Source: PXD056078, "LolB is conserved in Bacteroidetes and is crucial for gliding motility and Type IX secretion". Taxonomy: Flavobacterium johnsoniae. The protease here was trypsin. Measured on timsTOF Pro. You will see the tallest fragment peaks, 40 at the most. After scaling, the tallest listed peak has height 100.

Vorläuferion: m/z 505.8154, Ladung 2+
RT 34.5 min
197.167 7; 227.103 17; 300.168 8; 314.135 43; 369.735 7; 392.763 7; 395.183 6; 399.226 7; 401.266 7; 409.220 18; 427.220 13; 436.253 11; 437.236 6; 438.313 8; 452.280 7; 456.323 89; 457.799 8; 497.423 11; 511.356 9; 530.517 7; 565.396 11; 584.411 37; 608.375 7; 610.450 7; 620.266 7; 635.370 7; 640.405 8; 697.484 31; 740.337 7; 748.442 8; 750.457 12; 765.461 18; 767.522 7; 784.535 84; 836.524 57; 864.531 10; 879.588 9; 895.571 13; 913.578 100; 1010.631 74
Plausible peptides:
1. PESIKPIVK, confident, 99%
Modified residues: none; Share of listed intensity explained: 74%; Backbone bonds with an ion: 7 of 8; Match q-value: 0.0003; Precursor neutral mass: 1009.616 Da; Specificity: one end was not made by the enzyme; Order taken from the database: P6-I7
Peak assignments:
| m/z | ion |
|---|---|
| 913.578 | y8+ |
| 456.323 | y4+ |
| 784.535 | y7+ |
| 1010.631 | p+ |
| 836.524 | a8+ |
| 314.135 | b3+ |
| 584.411 | y5+ |
| 697.484 | y6+ |
| 765.461 | b7+ |
| 227.103 | b2+ |
| 895.571 | y8-H2O+ |
| 427.220 | b4+ |
| 864.531 | b8+ |
| 392.763 | y7++ |
| 399.226 | a4+ |